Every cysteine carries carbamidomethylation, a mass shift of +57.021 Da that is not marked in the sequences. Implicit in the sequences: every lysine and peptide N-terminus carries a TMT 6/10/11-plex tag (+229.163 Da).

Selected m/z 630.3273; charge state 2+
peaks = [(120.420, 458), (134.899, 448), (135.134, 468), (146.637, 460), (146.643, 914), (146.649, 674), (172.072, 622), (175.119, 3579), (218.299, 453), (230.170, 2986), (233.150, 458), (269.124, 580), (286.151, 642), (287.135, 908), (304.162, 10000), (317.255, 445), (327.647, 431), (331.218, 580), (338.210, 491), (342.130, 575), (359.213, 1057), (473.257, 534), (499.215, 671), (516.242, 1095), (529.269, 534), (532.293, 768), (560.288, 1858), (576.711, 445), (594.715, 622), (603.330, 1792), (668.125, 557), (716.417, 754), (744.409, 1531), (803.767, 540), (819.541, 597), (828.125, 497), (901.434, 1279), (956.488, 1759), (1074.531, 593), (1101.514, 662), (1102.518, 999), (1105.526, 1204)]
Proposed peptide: ENSAIPDER - 0.99
Modified residues: only the fixed ones
Precursor error: +3.5 ppm
Matched intensity: 66%
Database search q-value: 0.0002
Source protein: MAP/microtubule affinity-regulating kinase 3 (Mark3, Q03141)
Position in protein: 527-535
Taxon: Mus musculus
Residues whose order the peaks leave open: A4-I5, P6-D7
Peaks accounted for: 175.119: y(1) | 304.162: y(2) | 516.242: y(4) | 901.434: y(8) | 359.213: b(1) | 473.257: b(2) | 560.288: b(3) | 744.409: b(5) | 956.488: b(7) | 286.151: y(2)-H2O | 287.135: y(2)-NH3 | 499.215: y(4)-NH3 | 331.218: a(1) | 532.293: a(3) | 716.417: a(5) | 342.130: PDE internal | 230.170: whole tag

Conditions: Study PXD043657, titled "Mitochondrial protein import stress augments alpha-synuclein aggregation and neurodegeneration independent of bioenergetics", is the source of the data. Species sampled: Mus musculus. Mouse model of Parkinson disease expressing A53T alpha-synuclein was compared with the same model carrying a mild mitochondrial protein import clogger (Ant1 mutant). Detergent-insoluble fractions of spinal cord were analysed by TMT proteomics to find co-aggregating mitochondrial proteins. Experimental condition: material: spinal cord, Triton X-100 insoluble fraction; extract: 0.5% Triton X-100 insoluble fraction. Enzyme used for proteolysis: trypsin. The mass spectrometer was Orbitrap Fusion Lumos.